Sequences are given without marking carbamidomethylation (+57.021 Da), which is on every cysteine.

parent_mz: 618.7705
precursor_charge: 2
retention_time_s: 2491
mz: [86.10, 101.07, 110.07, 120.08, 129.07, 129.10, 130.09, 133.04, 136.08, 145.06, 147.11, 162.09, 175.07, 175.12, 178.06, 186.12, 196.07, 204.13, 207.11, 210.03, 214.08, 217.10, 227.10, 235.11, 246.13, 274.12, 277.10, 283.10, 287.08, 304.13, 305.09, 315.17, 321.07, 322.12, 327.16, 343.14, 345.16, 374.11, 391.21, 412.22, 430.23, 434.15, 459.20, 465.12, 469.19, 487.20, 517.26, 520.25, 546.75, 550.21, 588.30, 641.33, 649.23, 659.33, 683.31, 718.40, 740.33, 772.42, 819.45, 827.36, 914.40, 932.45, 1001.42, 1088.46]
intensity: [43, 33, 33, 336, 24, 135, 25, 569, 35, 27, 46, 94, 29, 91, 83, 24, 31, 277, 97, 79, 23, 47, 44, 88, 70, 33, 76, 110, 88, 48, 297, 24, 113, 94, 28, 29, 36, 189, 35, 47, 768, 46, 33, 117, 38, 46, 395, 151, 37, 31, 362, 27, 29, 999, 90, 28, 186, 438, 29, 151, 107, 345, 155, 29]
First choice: SGCCIAASPEGK, 0.99
Chemical formula: C48H81N15O19S2
Theoretical neutral mass: 1235.5275 Da
Organism: Drosophila melanogaster
Residues whose order the peaks leave open: S1-G2, P9-E10
Fragment ions:
86.10: immonium L/I
129.10: y1-H2O
130.09: y1-NH3
133.04: immonium C(cam)
145.06: b2
147.11: y1
186.12: y2-H2O
204.13: y2
227.10: internal PE
246.13: internal CI-CO
274.12: internal CI
277.10: a3
287.08: b3-H2O
305.09: b3
315.17: y3-H2O
321.07: internal CC
327.16: internal AASP
345.16: internal CIA
412.22: y4-H2O
430.23: y4
434.15: internal CCI
465.12: b4
517.26: y5
546.75: y10(2+)
588.30: y6
641.33: y7-H2O
659.33: y7
772.42: y8
932.45: y9

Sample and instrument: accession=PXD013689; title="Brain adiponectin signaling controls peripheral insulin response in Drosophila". Species of origin: Drosophila melanogaster. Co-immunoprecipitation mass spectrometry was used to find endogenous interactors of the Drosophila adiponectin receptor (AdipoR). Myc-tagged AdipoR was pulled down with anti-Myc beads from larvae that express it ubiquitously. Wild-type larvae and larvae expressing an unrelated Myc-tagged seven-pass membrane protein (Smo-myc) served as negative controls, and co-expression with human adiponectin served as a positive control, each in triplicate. Cleaved with trypsin. Data acquired on Q Exactive.